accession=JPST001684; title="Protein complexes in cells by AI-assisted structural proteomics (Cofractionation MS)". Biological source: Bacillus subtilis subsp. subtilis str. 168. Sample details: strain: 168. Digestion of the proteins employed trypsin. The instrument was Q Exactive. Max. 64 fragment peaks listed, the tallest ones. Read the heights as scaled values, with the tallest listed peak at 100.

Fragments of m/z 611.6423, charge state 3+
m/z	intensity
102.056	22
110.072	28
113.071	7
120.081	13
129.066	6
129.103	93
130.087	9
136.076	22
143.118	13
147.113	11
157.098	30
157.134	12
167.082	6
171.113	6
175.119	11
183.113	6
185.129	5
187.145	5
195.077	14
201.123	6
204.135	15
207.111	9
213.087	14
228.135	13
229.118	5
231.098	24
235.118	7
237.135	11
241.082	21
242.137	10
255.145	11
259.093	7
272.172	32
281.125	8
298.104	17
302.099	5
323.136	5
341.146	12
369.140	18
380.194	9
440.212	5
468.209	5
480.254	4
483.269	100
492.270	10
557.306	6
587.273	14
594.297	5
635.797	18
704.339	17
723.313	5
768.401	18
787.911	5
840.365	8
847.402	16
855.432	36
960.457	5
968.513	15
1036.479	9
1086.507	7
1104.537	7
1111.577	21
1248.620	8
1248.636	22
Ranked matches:
1) EEGAVVHE[+14.0157]LSGVEPNPR: probable
Elemental formula: C78H125N23O28
Calculated monoisotopic mass: 1831.9064 Da
Precursor mass error: -0.7 ppm
Share of listed intensity explained: 74%
Protein match: Probable NADH-dependent butanol dehydrogenase 2 (yugK, O05240)
Residues: 57-73
Protein's organism: Bacillus subtilis
What each peak is:
102.056: a1
110.072: imm. H
129.066: int. GA
129.103: int. GV-CO
143.118: int. AV-CO
157.098: int. GV
171.113: int. AV
175.119: y1
183.113: int. LS-H2O
201.123: int. LS
228.135: int. GAV
229.118: int. VE
231.098: a2
237.135: int. VH
241.082: b2-H2O
242.137: y4^2+
255.145: y2-NH3
259.093: b2
272.172: y2
281.125: int. HE[+14.0157]
298.104: b3-H2O
323.136: int. EPN-H2O
341.146: int. EPN
369.140: b4-H2O
380.194: int. VHE[+14.0157]
440.212: int. VEPN
468.209: b5-H2O
483.269: y4
594.297: y5-H2O
704.339: b7-H2O
768.401: y7
787.911: y15^2+
847.402: b8-H2O
855.432: y8
968.513: y9
1104.537: b11-H2O
1111.577: y10
1248.636: y11